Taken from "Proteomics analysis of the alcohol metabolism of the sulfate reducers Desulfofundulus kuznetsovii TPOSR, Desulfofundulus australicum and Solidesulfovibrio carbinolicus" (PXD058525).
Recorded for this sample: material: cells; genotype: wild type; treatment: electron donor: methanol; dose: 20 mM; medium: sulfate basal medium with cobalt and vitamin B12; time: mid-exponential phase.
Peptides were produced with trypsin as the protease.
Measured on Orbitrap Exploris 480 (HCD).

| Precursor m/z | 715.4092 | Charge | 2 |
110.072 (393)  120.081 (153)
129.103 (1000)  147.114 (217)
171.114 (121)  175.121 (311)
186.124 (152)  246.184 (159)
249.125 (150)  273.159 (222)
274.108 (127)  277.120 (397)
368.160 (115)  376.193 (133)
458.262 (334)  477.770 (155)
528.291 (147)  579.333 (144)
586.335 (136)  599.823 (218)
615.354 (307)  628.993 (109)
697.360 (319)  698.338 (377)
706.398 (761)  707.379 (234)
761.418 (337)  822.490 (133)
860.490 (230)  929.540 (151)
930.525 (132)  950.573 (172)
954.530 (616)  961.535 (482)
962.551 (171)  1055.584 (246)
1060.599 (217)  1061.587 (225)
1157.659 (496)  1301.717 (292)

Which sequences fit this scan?
KGSPVTVSVTLGER (confident)

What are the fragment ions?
[(175.121, "y1"), (761.418, "y7"), (860.490, "y8"), (961.535, "y9"), (1060.599, "y10"), (1157.659, "y11"), (579.333, "y11^2+"), (1301.717, "y13"), (186.124, "b2"), (273.159, "b3"), (706.398, "parent-H2O^2+")]

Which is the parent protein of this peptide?
Probable periplasmic serine endoprotease DegP-like (C3Y92_07075, A0A4P6HKI1, Solidesulfovibrio carbinolicus), residues 351 to 364.